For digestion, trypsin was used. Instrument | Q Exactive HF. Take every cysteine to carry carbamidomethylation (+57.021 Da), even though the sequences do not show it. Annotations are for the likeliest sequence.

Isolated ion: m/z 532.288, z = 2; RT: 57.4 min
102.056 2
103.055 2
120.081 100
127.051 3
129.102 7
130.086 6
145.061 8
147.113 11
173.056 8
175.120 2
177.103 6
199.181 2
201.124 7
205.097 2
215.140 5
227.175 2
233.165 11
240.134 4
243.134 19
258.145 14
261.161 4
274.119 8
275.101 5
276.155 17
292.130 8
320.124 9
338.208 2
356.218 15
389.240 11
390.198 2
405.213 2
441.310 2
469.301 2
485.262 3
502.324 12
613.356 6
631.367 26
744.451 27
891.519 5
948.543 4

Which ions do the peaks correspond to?
immonium F	120.081
y6	744.451
y5	631.367
internal-LE	243.134
y2	276.155
internal-LEL	356.218
y2-H2O	258.145
y4	502.324
y1	147.113
y3	389.240
internal-FL-CO	233.165
b3	320.124
b2	173.056
a2	145.061
a3	292.130
y1-H2O	129.102
y1-NH3	130.086
y5-H2O	613.356
internal-GF-CO	177.103
y7	891.519
internal-LE-CO	215.140
internal-FL	261.161
y8	948.543
internal-ELIE	485.262
internal-LI	227.175
internal-LELI	469.301
internal-LI-CO	199.181
internal-LEL-H2O	338.208
internal-GF	205.097
immonium E	102.056

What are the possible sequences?
N(deam)GFLELIEK - 0.99

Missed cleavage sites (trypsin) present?
Zero missed sites.

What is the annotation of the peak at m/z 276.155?
The ion observed at m/z 276.155 is y2. It represents the last 2 residues (EK), charge 1+.